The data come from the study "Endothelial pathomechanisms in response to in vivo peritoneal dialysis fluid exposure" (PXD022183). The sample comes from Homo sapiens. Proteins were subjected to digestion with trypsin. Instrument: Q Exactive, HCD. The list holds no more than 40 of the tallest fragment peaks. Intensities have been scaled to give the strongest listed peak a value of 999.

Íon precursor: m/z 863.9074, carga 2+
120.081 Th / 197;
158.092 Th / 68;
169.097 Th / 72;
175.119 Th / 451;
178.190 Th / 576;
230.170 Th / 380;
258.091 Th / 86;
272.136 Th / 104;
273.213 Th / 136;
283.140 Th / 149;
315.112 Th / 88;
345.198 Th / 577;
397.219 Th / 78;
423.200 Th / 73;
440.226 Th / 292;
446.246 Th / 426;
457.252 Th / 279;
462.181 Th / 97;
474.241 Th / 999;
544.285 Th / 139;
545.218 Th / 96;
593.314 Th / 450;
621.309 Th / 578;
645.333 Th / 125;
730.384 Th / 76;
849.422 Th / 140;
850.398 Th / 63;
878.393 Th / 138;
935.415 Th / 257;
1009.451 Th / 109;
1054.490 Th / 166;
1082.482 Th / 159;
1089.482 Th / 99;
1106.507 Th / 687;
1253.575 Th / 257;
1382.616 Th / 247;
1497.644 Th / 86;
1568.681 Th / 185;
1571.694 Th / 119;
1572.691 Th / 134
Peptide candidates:
* [TMT6plex]-DEFPC[Carbamidomethyl]GFTSPANR [very high, 99%]
Modifications: a TMT 6/10/11-plex tag on the N-terminus and carbamidomethylation on C5 | Monoisotopic mass: 1725.7984 Da | Precursor error: +1.1 ppm | Intensity explained: 83% | Protein: Dedicator of cytokinesis protein 11 (DOCK11, Q5JSL3) | Organism: Homo sapiens | Precursor neutral mass: 1725.800 Da | Order taken from the database: P10-N12
Peaks accounted for:
120.081 Th / 197 "imm. F";
158.092 Th / 68 "y1-NH3";
169.097 Th / 72 "PA internal";
175.119 Th / 451 "y1";
178.190 Th / 576 "none";
230.170 Th / 380 "cleaved tag";
258.091 Th / 86 "PC[Carbamidomethyl] internal";
272.136 Th / 104 "y2-NH3";
273.213 Th / 136 "none";
283.140 Th / 149 "PAN internal";
315.112 Th / 88 "PC[Carbamidomethyl]G internal";
345.198 Th / 577 "b1";
397.219 Th / 78 "none";
423.200 Th / 73 "none";
440.226 Th / 292 "y4-NH3";
446.246 Th / 426 "a2";
457.252 Th / 279 "y4";
462.181 Th / 97 "FPC[Carbamidomethyl]G internal";
474.241 Th / 999 "b2";
544.285 Th / 139 "y5";
545.218 Th / 96 "none";
593.314 Th / 450 "a3";
621.309 Th / 578 "b3";
645.333 Th / 125 "y6";
730.384 Th / 76 "none";
849.422 Th / 140 "y8";
850.398 Th / 63 "a5";
878.393 Th / 138 "b5";
935.415 Th / 257 "b6";
1009.451 Th / 109 "y9";
1054.490 Th / 166 "a7";
1082.482 Th / 159 "b7";
1089.482 Th / 99 "y10-NH3";
1106.507 Th / 687 "y10";
1253.575 Th / 257 "y11";
1382.616 Th / 247 "y12";
1497.644 Th / 86 "none";
1568.681 Th / 185 "none";
1571.694 Th / 119 "none";
1572.691 Th / 134 "none"